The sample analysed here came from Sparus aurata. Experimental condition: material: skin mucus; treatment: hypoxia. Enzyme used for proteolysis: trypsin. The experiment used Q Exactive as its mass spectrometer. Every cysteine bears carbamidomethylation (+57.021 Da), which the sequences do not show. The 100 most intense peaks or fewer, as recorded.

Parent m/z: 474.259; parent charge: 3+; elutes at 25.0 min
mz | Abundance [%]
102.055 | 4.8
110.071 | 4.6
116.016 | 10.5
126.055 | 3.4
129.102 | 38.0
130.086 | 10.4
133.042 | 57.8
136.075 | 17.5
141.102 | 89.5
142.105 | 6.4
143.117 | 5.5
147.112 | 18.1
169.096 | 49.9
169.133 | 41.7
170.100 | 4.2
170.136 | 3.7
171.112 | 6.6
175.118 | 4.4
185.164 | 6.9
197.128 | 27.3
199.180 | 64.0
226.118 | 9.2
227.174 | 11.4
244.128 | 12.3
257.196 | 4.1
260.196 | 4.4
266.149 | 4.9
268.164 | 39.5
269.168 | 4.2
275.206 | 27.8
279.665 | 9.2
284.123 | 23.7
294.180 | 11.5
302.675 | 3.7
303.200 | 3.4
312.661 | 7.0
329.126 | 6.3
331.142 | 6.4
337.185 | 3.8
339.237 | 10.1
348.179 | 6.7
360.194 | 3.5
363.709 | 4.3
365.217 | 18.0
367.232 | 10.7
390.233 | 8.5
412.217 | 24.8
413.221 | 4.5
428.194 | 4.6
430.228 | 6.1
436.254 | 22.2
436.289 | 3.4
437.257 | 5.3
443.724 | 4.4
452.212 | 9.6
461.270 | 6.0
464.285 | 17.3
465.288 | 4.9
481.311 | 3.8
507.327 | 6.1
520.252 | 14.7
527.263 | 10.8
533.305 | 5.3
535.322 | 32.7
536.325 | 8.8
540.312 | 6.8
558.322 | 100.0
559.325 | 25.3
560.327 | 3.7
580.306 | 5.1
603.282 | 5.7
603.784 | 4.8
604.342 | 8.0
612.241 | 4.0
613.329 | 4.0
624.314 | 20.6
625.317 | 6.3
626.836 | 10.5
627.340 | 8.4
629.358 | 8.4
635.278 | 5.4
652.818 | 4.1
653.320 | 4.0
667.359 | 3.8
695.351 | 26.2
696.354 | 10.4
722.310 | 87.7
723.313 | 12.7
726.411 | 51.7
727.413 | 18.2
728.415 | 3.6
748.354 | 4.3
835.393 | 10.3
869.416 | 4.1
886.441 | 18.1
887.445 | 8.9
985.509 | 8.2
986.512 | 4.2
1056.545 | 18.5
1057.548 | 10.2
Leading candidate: APPVAVCPAPADKK
Probability: 98%
Mods: only the fixed ones; Elemental formula: C63H105N17O18S; Matched intensity: 75%; Bonds covered: 12 of 13; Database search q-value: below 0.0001; Taxon: Sparus aurata
Assigned peaks: 129.102 [y1-H2O], 130.086 [y1-NH3], 133.042 [imm C(cam)], 141.102 [a2], 142.105 [a2 isotope], 143.117 [int(VA-CO)], 147.112 [y1], 169.096 [b2], 169.133 [int(PV-CO)], 170.100 [b2 isotope], 170.136 [int(PV-CO) isotope], 171.112 [int(VA)], 197.128 [int(PV)], 244.128 [int(DK)], 257.196 [y2-H2O], 266.149 [b3], 268.164 [int(PVA)], 269.168 [int(PVA) isotope], 275.206 [y2], 279.665 [y5++], 284.123 [int(PAD)], 294.180 [int(PPV)], 329.126 [int(CPA)], 331.142 [int(AVC)], 337.185 [int(PAPA)], 363.709 [y7++], 365.217 [b4], 367.232 [int(PVAV)], 390.233 [y3], 412.217 [int(PADK)], 413.221 [int(PADK) isotope], 428.194 [int(AVCP)], 436.254 [b5], 437.257 [b5 isotope], 443.724 [y8++], 452.212 [int(PAPAD)], 461.270 [y4], 464.285 [int(PPVAV)], 465.288 [int(PPVAV) isotope], 507.327 [a6], 527.263 [int(PVAVC)], 535.322 [b6], 536.325 [b6 isotope], 540.312 [y5-H2O], 558.322 [y5], 559.325 [y5 isotope], 560.327 [y5 2nd isotope], 580.306 [int(PAPADK)], 624.314 [int(PPVAVC)], 625.317 [int(PPVAVC) isotope], 626.836 [y12++], 627.340 [y12++ isotope], 629.358 [y6], 667.359 [a7], 695.351 [b7], 696.354 [b7 isotope], 726.411 [y7], 727.413 [y7 isotope], 728.415 [y7 2nd isotope], 869.416 [y8-NH3], 886.441 [y8], 887.445 [y8 isotope], 985.509 [y9], 986.512 [y9 isotope], 1056.545 [y10], 1057.548 [y10 isotope]